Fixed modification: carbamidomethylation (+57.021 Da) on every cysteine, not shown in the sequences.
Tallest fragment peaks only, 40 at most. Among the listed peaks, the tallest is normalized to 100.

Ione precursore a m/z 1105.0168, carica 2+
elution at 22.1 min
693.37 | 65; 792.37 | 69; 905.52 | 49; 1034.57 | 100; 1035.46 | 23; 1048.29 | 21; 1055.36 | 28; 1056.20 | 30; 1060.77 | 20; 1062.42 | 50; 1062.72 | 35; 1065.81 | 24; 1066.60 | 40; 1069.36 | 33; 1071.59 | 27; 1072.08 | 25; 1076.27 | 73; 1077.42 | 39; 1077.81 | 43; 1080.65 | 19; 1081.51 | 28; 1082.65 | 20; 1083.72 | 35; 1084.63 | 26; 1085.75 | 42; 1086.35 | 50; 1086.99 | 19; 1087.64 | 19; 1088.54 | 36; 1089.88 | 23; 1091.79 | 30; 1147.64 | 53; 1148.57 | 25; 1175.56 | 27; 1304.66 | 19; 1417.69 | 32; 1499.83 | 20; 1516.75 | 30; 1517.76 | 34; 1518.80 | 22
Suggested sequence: VDM(+15.99)VDDEELLELVEM(+15.99)EIR
Chance of being right: 90%
Other contenders: n/a
Chemical formula: C92H153N21O37S2; Share of listed intensity explained: 43%; Neutral mass: 2208.019 Da; Order not shown by the fragments: V1-D6, E7-L9, E14-R18
Identified fragments: y5 (693.37) | y6 (792.37) | y7 (905.52) | y8 (1034.57) | y8 13C (1035.46) | b9 (1062.42) | y9 (1147.64) | y9 13C (1148.57) | b10 (1175.56) | b11 (1304.66) | b12 (1417.69) | b13 (1516.75) | b13 13C (1517.76) | y12 (1518.80)

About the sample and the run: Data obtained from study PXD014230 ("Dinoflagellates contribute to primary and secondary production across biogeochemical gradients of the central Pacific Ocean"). Recorded for this sample: organism: marine plankton community; material: particulate biomass on filter; setting: 600 m depth; station: 5. The protease here was trypsin. Spectra were acquired on Orbitrap Fusion. MS2 resolution: low (0.5 m/z tolerance).